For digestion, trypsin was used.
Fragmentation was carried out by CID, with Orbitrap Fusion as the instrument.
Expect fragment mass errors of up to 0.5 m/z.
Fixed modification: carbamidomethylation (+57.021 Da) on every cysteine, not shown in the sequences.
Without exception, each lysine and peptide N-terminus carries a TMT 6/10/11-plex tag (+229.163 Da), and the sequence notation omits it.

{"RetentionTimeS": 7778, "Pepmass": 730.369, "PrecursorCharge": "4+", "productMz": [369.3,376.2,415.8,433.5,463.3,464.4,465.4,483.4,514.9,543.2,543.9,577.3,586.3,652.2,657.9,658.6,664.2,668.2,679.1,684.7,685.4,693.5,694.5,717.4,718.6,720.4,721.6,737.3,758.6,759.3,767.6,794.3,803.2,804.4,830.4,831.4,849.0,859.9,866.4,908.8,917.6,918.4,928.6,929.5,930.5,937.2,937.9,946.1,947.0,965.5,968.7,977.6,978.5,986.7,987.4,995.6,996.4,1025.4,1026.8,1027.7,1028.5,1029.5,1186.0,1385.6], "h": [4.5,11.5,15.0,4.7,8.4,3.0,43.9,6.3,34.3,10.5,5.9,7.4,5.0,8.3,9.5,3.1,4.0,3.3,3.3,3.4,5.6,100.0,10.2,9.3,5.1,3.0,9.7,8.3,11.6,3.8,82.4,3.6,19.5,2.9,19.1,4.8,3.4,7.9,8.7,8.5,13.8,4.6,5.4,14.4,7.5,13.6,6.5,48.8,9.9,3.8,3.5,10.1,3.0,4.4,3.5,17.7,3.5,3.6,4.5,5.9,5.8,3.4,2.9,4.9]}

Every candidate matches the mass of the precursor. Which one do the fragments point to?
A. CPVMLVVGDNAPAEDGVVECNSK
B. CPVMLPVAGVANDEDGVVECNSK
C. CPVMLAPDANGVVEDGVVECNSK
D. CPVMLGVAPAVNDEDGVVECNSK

A. Ion types: b and y; matched: 21 for A, 15 for B, 12 for C and 13 for D.

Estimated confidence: very strong
Ions assigned: 369.3 (y4 2+), 376.2 (y1), 415.8 (b5 2+), 463.3 (y2), 464.4 (y2 13C), 465.4 (b6 2+), 483.4 (y6 2+), 514.9 (b7 2+), 543.2 (b8 2+), 577.3 (y3), 586.3 (b3), 657.9 (b10 2+), 693.5 (b11 2+), 717.4 (b4), 718.6 (b4 13C), 720.4 (y4-NH3), 737.3 (y4), 767.6 (y12 2+), 803.2 (y13 2+), 830.4 (b5), 831.4 (b5 13C), 859.9 (y14 2+), 866.4 (y5), 908.8 (y15-NH3 2+ or y15-H2O 2+), 917.6 (y15 2+), 929.5 (b6), 930.5 (b6 13C), 946.1 (y16 2+), 965.5 (y6), 977.6 (b17 2+), 995.6 (y17 2+), 1385.6 (b11)